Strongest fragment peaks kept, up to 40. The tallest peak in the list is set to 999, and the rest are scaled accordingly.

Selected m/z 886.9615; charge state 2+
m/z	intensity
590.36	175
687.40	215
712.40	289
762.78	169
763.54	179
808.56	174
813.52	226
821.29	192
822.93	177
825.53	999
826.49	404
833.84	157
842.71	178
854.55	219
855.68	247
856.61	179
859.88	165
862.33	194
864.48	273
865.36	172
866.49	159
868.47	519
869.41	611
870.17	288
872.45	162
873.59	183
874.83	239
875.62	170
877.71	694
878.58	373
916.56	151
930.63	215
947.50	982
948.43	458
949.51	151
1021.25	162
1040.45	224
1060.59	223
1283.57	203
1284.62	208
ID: FTKLNESTFDTQITK
Match confidence: secure
Formula: C79H125N19O27
Error: +5.2 ppm
Backbone bonds with an ion: 5 of 14
Protein match: DNA-dependent protein kinase catalytic subunit (PRKDC, P78527)
Location: 1855-1869
Taxon: Homo sapiens
Identified fragments:
877.71  precursor-18(2+)
813.52  y14(2+)
1040.45  y9
687.40  y6-18
1284.62  b11
1283.57  y11
590.36  y5

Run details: The sample was prepared from Homo sapiens. The protease used was trypsin. Fragmentation method: CID. MS2 resolution: low (0.5 m/z tolerance).